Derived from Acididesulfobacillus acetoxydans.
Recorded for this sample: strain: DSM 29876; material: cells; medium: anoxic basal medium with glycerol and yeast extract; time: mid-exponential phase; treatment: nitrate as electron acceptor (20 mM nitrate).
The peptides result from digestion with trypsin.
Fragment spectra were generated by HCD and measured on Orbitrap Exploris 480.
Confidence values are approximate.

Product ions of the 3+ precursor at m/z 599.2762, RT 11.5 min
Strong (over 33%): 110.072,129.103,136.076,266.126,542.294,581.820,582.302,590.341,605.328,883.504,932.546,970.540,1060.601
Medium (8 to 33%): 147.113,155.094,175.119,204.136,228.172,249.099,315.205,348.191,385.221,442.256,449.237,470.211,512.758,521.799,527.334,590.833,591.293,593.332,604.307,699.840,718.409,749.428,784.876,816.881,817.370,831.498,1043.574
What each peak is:
mz,ion
175.119,y1
604.307,y5
699.840,y11++
816.881,y13++
784.876,y13-CH4SO++
110.072,imm. H
136.076,imm. Y
Best candidate: YSM(ox)TEHQWIDGKER, 0.90
Modifications: oxidation on M3; Formula: C77H114N22O26S; Error: +4.0 ppm; Matched intensity: 17%; Cleavages seen: 4 of 13; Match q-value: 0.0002
Likely interfering peptide: HQTLLGVTGSGK (2+), giving y1 147.113, y2 204.136, b2 266.126, y5 449.237, y7 605.328, y8 718.409, b7 749.428, y9 831.498, y10 932.546, y11 1060.601